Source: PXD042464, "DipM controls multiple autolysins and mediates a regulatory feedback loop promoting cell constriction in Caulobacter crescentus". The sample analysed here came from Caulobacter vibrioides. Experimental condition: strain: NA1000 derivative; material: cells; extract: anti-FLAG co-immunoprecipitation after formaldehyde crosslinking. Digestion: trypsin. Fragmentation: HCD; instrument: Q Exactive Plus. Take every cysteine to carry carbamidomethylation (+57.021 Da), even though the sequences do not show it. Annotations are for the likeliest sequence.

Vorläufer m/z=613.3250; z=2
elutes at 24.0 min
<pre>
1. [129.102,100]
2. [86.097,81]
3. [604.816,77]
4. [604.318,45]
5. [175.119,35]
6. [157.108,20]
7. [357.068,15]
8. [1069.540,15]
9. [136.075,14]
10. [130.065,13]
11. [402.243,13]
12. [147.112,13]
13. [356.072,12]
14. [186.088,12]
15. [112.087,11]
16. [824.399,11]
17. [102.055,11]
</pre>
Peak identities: y1 175.119 | y3 402.243 | y9 1069.540 | b7 824.399 | y1-H2O 157.108 | precursor-H2O(2+) 604.318 | precursor-NH3(2+) 604.816 | L/I immonium 86.097 | E immonium 102.055 | R-NH3 immonium 112.087
Candidates:
1. RPGWTPENLR	90%
Formula: C54H84N18O15
Precursor mass error: -0.7 ppm
Matched intensity: 64%
Cleavages seen: 3 of 9
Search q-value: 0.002
From protein: phosphoserine transaminase (CCNA_03323, A0A0H3CCZ2)
Organism: Caulobacter vibrioides
Precursor neutral mass: 1224.635 Da